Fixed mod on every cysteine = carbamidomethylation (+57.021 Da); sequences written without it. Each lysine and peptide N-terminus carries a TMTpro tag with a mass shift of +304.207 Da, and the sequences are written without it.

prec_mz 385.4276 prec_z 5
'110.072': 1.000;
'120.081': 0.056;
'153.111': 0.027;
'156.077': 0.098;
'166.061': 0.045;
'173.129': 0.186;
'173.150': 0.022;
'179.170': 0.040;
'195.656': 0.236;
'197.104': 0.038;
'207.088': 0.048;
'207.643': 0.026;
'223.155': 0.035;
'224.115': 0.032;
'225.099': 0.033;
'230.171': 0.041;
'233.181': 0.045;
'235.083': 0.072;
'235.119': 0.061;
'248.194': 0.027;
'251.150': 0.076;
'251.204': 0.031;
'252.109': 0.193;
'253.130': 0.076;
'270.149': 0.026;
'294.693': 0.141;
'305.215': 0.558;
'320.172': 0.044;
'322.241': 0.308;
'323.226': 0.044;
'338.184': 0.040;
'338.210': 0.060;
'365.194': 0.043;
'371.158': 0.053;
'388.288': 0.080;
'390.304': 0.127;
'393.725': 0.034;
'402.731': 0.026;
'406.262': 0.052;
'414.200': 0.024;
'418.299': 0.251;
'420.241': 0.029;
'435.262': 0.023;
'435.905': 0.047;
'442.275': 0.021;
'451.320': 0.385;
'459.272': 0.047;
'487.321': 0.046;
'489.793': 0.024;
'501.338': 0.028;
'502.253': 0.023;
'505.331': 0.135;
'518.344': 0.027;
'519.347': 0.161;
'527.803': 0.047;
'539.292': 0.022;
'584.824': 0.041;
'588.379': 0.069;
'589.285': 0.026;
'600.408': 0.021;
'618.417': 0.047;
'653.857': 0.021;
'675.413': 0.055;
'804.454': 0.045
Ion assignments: imm H at 110.072 | internal SH-CO at 197.104 | internal SH-H2O at 207.088 | internal LH-CO at 223.155 | internal HN-CO at 224.115 | internal SH at 225.099 | internal LH at 251.150 | internal HN at 252.109 | y2 2+ at 294.693 | whole tag at 305.215 | internal SLH-H2O at 320.172 | internal SLH at 338.184 | y3 2+ at 338.210 | internal LHN at 365.194 | a1 at 390.304 | y4-H2O 2+ at 393.725 | y4 2+ at 402.731 | b1 at 418.299 | b5 2+ at 435.262 | y8 3+ at 435.905 | y1 at 451.320 | y5 2+ at 459.272 | b2-H2O at 487.321 | internal LHNH at 502.253 | b2 at 505.331 | y6 2+ at 527.803 | y7 2+ at 584.824 | y2 at 588.379 | b3-H2O at 600.408 | b3 at 618.417 | y3 at 675.413 | y4 at 804.454
Leading candidate: ISLHNHLESHK (99%)
Elemental formula: C73[13C]14H141N21[15N]4O23 | Calculated mass: 1922.0983 Da | Precursor error: +1.7 ppm | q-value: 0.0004 | Observed mass: 1922.102 Da

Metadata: The specimen is from Homo sapiens. Sample conditions: material: cells; health: childhood B cell precursor acute lymphoblastic leukemia; extract: soluble protein after heat treatment; fraction: 55. Digestion enzyme: trypsin. Spectra from Q Exactive HF, fragmentation method HCD.